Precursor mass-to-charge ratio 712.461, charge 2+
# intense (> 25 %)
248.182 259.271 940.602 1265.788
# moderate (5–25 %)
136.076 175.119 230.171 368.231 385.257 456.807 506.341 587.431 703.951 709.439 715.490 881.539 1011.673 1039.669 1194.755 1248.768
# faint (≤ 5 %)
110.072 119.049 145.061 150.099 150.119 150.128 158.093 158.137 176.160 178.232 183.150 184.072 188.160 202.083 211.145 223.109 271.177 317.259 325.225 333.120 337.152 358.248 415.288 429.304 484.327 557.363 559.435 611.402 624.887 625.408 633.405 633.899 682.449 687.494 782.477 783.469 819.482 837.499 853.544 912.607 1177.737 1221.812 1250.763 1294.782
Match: [TMT6plex]-K[TMT6plex]QPQVPIR
Confidence in the match: high, 99%
Modified residues: a TMT 6/10/11-plex tag on the N-terminus and a TMT 6/10/11-plex tag on K1; Molecular formula: C59[13C]8H116N16[15N]2O15; Monoisotopic mass: 1422.9077 Da; Bonds covered: 5 of 7; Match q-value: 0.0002; Protein's organism: Bacillus subtilis; Observed mass: 1422.907 Da; Residues whose order the peaks leave open: P3-Q4, P6-I7
Assignments: 158.093 is y1-NH3, 175.119 is y1, 230.171 is cleaved tag, 271.177 is y2-NH3, 368.231 is y3-NH3, 385.257 is y3, 484.327 is y4, 559.435 is a1, 587.431 is b1, 625.408 is b7^2, 687.494 is a2, 703.951 is p-NH3^2, 709.439 is y6, 715.490 is b2, 837.499 is y7, 912.607 is a4, 940.602 is b4, 1011.673 is a5, 1039.669 is b5

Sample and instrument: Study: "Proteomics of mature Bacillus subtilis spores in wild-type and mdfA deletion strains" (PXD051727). The sample was sourced from Bacillus subtilis PY79. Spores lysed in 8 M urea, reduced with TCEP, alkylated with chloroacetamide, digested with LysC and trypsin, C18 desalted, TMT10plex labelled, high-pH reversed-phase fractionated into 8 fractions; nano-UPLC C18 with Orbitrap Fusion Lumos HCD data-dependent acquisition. Proteins were digested with trypsin.